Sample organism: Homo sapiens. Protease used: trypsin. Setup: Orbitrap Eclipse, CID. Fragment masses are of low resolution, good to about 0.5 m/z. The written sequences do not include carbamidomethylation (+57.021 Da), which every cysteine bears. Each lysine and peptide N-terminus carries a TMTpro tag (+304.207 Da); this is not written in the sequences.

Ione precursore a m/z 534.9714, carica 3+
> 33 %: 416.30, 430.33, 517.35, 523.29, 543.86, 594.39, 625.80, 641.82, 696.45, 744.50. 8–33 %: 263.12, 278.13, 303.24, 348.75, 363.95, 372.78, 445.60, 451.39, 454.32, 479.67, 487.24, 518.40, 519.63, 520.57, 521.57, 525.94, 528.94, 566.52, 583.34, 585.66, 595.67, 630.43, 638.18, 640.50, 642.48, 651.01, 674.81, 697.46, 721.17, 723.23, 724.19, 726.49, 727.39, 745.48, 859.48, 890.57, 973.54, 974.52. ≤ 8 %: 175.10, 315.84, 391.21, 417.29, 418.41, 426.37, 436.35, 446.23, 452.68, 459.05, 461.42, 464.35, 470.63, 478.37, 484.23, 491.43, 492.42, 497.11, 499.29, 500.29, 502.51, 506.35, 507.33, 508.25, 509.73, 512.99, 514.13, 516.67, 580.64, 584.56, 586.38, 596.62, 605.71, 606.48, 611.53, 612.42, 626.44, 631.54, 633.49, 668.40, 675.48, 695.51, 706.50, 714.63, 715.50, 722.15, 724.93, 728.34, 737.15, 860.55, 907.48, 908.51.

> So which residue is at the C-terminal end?
It is arginine (R).

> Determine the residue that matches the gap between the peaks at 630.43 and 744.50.
Delta = 114.07; match: asparagine (N) (residue mass 114.04).

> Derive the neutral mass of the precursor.
M = (m/z − 1.00728) × 3 = 1601.892 Da.

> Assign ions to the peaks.
- 175.10: y1+ +R
- 303.24: y2+ +Q
- 416.30: y3+ +L
- 517.35: y4+ +T
- 630.43: y5+ +L
- 315.84: y5++
- 744.50: y6+ +N
- 372.78: y6++
- 907.48: y7+ +Y
- 454.32: y7++
- 436.35: b1+ +M
- 583.34: b2+ +F
- 696.45: b3+ +L
- 859.48: b4+ +Y
- 430.33: b4++
- 973.54: b5+ +N
- 487.24: b5++
- 543.86: b6++ +L
- 594.39: b7++ +T
- 651.01: b8++ +L
- 499.29: y4-H2O+
- 500.29: y4-NH3+
- 726.49: y6-H2O+
- 363.95: y6-H2O++
- 641.82: b8-H2O++
- 417.29: y3+ M+1
- 518.40: y4+ M+1
- 631.54: y5+ M+1
- 697.46: b3+ M+1
- 745.48: y6+ M+1
- 860.55: b4+ M+1
- 908.51: y7+ M+1
- 974.52: b5+ M+1

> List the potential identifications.
1) MFLYNLTLQR (near certain, 99%)

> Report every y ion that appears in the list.
y1, y2, y3, y4, y5, y6 and y7.